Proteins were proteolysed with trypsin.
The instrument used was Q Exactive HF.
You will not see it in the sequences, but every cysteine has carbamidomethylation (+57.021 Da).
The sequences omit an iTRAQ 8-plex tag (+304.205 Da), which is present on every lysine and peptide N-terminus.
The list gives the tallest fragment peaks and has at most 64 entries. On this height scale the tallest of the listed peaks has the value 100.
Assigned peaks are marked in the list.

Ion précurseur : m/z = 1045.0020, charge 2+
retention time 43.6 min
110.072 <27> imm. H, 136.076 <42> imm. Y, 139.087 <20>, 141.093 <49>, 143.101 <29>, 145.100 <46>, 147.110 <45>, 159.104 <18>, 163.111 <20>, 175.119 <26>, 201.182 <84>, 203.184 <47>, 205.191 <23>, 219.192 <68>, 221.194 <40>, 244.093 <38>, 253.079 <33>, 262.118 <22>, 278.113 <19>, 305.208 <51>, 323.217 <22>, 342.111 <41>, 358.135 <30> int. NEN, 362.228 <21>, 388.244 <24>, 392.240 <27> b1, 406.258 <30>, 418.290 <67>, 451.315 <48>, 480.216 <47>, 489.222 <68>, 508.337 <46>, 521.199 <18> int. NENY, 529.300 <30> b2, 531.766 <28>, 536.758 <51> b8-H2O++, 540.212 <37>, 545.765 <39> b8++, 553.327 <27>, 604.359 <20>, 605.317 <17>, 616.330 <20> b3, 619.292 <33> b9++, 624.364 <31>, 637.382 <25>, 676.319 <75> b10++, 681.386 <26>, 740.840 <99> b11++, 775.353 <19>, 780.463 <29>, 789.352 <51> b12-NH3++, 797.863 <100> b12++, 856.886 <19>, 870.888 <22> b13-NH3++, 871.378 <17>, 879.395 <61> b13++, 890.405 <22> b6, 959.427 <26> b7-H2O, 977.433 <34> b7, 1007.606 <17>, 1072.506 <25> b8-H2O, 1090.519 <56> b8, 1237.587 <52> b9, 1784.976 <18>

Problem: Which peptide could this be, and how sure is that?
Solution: SHSCGGSIFNENYIVT
Estimated confidence: 99%

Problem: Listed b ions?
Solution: b1, b2, b3, b6, b7, b8, b9, b10, b11, b12 and b13.

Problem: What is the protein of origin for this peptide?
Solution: Trypsin 3 (C7M84_020195, A0A3R7PD60), residues 59 to 74.

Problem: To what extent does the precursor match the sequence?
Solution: Error +0.3 ppm vs. calculated m/z 1045.0017.

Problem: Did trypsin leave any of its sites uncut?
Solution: No missed cleavages.